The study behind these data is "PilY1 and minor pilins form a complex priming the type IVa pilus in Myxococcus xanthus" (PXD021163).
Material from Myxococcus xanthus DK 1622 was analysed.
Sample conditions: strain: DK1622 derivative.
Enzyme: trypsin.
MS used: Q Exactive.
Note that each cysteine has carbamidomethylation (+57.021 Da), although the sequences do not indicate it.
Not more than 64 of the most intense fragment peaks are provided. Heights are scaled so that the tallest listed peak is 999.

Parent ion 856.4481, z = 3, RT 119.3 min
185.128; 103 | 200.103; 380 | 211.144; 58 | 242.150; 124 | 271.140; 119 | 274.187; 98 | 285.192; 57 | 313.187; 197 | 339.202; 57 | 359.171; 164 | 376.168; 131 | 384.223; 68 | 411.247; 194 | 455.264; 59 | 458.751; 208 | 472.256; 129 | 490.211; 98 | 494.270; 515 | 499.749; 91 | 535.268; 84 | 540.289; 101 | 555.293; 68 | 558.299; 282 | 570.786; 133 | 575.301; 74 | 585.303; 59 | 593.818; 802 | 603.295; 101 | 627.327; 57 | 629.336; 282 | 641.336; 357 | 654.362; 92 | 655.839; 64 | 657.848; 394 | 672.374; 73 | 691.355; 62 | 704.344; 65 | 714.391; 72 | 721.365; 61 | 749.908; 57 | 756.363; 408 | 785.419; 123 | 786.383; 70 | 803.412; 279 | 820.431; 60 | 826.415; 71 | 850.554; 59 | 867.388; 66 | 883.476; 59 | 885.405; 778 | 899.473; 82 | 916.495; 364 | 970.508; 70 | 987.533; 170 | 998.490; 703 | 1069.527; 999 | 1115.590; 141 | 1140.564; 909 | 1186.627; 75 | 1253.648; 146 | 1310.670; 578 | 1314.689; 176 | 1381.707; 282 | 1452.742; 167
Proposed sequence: PMFNLTVLAQAAGLAALEDTEHVR
Probability correct: 70%
Next best: something unlisted, probability 30%
Measured neutral mass: 2566.322 Da
Peak annotations: 185.128 LA internal | 200.103 AQ internal | 242.150 AGL internal | 271.140 AQA internal | 274.187 y2+ | 313.187 LAQ internal | 376.168 b3+ | 384.223 LAQA internal | 411.247 y3+ | 490.211 b4+ | 499.749 y8++ | 535.268 y9++ | 540.289 y4+ | 570.786 y10++ | 575.301 a5+ | 603.295 b5+ | 627.327 y11++ | 641.336 y5+ | 655.839 y12++ | 691.355 y13++ | 704.344 b6+ | 756.363 y6+ | 786.383 b7-NH3+ | 803.412 b7+ | 867.388 y7-H2O+ | 885.405 y7+ | 899.473 b8-NH3+ | 916.495 b8+ | 970.508 b9-NH3+ | 987.533 b9+ | 998.490 y8+ | 1069.527 y9+ | 1115.590 b10+ | 1140.564 y10+ | 1186.627 b11+ | 1253.648 y11+ | 1310.670 y12+ | 1314.689 b13+ | 1381.707 y13+ | 1452.742 y14+